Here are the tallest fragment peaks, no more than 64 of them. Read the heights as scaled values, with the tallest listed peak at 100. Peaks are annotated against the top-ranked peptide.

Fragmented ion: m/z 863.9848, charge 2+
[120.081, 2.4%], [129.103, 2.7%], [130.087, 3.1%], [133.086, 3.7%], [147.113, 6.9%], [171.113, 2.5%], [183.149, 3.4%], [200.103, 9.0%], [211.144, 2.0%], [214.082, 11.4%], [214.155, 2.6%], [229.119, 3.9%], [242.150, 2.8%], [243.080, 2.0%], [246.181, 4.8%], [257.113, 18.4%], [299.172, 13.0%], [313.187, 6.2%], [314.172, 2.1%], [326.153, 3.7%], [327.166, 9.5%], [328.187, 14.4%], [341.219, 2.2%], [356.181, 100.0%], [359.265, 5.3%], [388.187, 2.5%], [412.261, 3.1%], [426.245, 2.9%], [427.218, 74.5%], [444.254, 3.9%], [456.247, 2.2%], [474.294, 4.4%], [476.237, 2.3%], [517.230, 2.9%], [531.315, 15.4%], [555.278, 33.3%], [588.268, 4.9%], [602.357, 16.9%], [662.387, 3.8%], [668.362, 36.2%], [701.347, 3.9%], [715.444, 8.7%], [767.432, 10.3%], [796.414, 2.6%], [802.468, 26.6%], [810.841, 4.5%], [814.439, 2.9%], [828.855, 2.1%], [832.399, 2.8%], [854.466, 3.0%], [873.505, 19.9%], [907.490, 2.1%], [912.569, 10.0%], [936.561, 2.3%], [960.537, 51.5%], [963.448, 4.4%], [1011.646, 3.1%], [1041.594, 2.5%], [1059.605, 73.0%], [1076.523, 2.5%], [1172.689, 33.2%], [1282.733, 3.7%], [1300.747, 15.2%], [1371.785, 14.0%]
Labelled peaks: 147.11 is y_1, 246.18 is y_2, 359.27 is y_3, 474.29 is y_4, 531.32 is y_5, 602.36 is y_6, 802.47 is y_8, 873.51 is y_9, 960.54 is y_10, 1059.61 is y_11, 1172.69 is y_12, 1300.75 is y_13, 1371.79 is y_14, 257.11 is b_2, 356.18 is b_3, 427.22 is b_4, 555.28 is b_5, 668.36 is b_6, 767.43 is b_7, 854.47 is b_8, 129.10 is y_1-H2O, 130.09 is y_1-NH3, 1041.59 is y_11-H2O, 1282.73 is y_13-H2O, 907.49 is b_9-H2O, 229.12 is a_2, 328.19 is a_3, 171.11 is internal VA, 200.10 is internal AQ, 214.16 is internal QI-CO, 242.15 is internal QI, 299.17 is internal VAQ, 313.19 is internal AQI, 341.22 is internal QIV
Sequences that fit: {"[+27.9949]-DIVAQIVSASIAGDIVK": 0.90}
Modifications: formylation on the N-terminus
Chemical formula: C76H131N19O26
Monoisotopic mass: 1725.9513 Da
Share of listed intensity explained: 84%
Bond coverage: 14 of 16
Precursor neutral mass: 1725.955 Da
Order not fixed by the main ion series: D1-I2, S10-I11

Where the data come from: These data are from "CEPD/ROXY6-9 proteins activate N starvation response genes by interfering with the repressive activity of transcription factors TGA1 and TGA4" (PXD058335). The sample originates from Arabidopsis thaliana. Recorded for this sample: strain: Col-0; material: root; treatment: biotin 150 µM, 1 h; extract: streptavidin pull-down of biotinylated proteins. Digestion of the proteins employed trypsin. MS used: Q Exactive HF. Processing: isotope clusters collapsed and converted to charge 1; other peaks left as measured.